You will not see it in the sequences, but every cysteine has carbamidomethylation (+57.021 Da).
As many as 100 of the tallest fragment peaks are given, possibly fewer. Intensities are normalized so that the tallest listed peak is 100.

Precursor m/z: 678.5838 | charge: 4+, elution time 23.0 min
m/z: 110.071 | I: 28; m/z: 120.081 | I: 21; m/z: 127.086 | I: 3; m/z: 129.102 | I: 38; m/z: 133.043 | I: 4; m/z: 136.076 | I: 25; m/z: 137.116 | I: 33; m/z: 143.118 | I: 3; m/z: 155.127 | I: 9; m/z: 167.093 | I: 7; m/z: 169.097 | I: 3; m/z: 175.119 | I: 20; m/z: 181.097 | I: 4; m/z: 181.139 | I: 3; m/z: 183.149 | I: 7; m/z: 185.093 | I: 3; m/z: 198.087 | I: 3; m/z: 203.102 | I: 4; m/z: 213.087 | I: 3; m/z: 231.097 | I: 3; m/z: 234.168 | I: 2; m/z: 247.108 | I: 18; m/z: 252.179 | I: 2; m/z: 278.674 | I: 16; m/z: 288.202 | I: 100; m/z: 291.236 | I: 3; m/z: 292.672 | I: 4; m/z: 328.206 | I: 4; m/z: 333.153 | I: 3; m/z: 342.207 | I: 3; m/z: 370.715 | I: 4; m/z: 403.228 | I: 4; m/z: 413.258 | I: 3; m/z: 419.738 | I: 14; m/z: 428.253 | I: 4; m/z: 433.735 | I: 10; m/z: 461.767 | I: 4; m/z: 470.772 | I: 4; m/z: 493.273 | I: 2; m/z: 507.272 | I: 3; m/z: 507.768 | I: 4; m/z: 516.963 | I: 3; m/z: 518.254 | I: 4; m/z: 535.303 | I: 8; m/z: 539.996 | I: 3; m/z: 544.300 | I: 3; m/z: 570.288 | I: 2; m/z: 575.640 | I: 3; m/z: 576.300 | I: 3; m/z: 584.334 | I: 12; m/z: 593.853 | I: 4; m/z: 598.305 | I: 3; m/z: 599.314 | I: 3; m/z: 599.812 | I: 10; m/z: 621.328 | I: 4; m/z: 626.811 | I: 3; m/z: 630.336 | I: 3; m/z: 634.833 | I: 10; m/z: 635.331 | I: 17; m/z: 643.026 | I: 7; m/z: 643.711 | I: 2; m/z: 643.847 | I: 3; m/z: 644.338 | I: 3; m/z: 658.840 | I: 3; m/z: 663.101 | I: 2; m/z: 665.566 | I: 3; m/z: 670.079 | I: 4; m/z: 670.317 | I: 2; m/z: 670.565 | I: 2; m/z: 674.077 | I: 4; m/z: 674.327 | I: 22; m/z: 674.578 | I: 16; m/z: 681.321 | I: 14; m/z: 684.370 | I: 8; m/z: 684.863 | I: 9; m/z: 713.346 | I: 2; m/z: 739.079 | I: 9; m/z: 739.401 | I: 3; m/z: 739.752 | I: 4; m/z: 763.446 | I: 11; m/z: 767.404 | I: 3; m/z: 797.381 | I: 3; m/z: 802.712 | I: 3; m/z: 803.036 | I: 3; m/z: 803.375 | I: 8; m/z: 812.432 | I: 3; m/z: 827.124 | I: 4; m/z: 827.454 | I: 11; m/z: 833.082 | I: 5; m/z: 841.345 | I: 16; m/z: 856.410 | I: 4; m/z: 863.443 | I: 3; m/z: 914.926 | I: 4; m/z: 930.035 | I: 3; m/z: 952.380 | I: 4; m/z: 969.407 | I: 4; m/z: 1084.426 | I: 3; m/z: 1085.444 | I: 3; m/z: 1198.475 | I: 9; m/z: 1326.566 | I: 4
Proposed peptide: QSKFRHVFGQAVKNDQCYDDIR
Reliability: confident, 99%
Elemental formula: C117H179N37O36S; Calculated mass: 2710.3034 Da; Backbone bonds with an ion: 13 of 21; Taxon: Homo sapiens; Residues the ladder does not order: Q1-V7, F8-G9, Q10-A11
Fragment annotation:
- y2, 288.20
- imm. H, 110.07
- imm. Y, 136.08
- precursor-NH3 4+, 674.33
- imm. F, 120.08
- y1, 175.12
- b11-NH3 2+, 635.33
- precursor-NH3 4+ isotope, 674.58
- y6, 841.35
- y5, 681.32
- b7-NH3 2+, 433.74
- b11-H2O 2+, 634.83
- b10-NH3 2+, 599.81
- b12-NH3 2+, 684.86
- y9, 1198.48
- b12-H2O 2+, 684.37
- imm. C(cam), 133.04
- y4, 518.25
- precursor-H2O 4+, 674.08
- y7, 969.41
- y3, 403.23
- y7-NH3, 952.38
- y10, 1326.57
- y15 2+, 914.93
- b8-NH3 2+, 507.27
- b9 2+, 544.30
- b15-NH3 2+, 863.44
- internal FGQ, 333.15
- y8, 1084.43
- b10-H2O 2+, 599.31
- b6-NH3, 767.40
- b2-H2O, 198.09
- b11 2+, 643.85
- b5-NH3, 630.34

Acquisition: Sample organism: Homo sapiens. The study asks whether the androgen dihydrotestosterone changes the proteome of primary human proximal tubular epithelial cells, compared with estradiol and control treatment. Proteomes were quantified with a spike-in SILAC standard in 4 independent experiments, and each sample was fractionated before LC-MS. Recorded for this sample: material: primary proximal tubular epithelial cells; method: SILAC spike-in (heavy reference), Q Exactive. Note that fragmentation was by HCD.